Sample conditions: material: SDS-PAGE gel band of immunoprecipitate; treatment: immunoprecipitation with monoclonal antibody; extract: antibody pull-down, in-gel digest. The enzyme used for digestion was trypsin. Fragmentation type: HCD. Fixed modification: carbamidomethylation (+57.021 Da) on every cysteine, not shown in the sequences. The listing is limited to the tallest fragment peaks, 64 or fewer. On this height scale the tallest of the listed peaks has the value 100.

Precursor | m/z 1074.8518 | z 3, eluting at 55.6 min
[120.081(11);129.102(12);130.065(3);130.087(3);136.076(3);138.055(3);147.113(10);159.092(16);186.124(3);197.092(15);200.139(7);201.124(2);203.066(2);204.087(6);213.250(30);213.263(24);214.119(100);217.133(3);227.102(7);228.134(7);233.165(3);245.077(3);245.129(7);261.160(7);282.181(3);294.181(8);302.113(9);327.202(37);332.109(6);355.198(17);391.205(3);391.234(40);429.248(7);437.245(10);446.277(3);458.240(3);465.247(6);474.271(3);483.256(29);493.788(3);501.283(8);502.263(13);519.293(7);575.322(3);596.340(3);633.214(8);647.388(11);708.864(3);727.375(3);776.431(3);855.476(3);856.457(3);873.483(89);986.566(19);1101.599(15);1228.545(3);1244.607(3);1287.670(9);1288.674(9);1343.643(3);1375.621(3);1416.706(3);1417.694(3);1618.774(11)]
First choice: VNLFTDFDKYM[Oxidation]TISDEWDIPEKQPFK, 0.99
Modified residues: oxidation on M11; Error: +2.1 ppm; Bonds covered: 16 of 25; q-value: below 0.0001; Species: Homo sapiens; Measured neutral mass: 3221.534 Da; Order not fixed by the main ion series: V1-N2, D6-I13, S14-D15
Matched peaks:
120.081: F immonium
129.102: y1-18
130.087: y1-17
136.076: Y immonium
147.113: y1
159.092: W immonium
186.124: a2
197.092: b2-17
200.139: internal NL-28
201.124: internal IS
203.066: internal SD
214.119: b2
217.133: internal PF-28
227.102: internal PE
228.134: internal NL
233.165: internal LF-28
245.077: internal DE
245.129: internal PF
261.160: internal LF
294.181: y2
302.113: internal WD
327.202: b3
332.109: internal SDE
355.198: internal PEK
391.234: y3
437.245: y7^2
446.277: a4
474.271: b4
483.256: internal PEKQ
493.788: y8^2
501.283: y4-18
502.263: y4-17
519.293: y4
575.322: b5
647.388: y5
708.864: y11^2
727.375: internal PEKQPF
776.431: y6
855.476: y7-18
856.457: y7-17
873.483: y7
986.566: y8
1101.599: y9
1287.670: y10
1288.674: y10 M+1
1416.706: y11
1618.774: y13